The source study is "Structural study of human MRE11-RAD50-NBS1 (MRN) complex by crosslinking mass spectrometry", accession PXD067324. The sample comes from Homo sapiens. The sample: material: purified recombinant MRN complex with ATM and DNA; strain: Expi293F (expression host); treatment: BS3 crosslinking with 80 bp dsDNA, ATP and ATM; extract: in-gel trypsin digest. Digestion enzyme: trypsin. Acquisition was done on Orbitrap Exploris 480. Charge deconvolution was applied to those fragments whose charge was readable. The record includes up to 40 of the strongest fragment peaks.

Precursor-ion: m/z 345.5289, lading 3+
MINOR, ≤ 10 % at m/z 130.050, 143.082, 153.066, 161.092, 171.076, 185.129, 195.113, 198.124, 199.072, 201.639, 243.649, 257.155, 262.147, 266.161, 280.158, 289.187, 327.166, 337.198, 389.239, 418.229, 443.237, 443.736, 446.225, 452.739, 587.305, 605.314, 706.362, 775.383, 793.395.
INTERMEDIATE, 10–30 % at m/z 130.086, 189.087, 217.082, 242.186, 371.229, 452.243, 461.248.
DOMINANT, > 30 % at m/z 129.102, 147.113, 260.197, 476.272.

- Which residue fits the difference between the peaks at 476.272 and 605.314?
  Gap: 129.042 | Match: glutamate (E) | Residue mass: 129.043

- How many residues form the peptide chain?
  9 residues.

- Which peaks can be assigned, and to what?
  129.10 (y(1)-H2O); 147.11 (y(1)); 260.20 (y(2)); 476.27 (y(4)); 130.09 (y(1)-NH3); 217.08 (internal ES); 371.23 (y(3)-H2O); 189.09 (internal ST); 461.25 (y(8) 2+); 242.19 (b(2)); 452.24 (y(8)-H2O 2+); 587.31 (y(5)-H2O); 793.40 (y(7)); 605.31 (y(5)); 171.08 (internal ST-H2O); 452.74 (y(8)-NH3 2+); 389.24 (y(3)); 706.36 (y(6)); 775.38 (b(7)); 446.23 (internal KSTE); 161.09 (internal ST-CO); 280.16 (b(5) 2+); 199.07 (internal ES-H2O)

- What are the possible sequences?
  LKSTESELK
P(correct): 99%

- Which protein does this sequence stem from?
  DNA repair protein RAD50 (RAD50, Q92878), residues 712 to 720.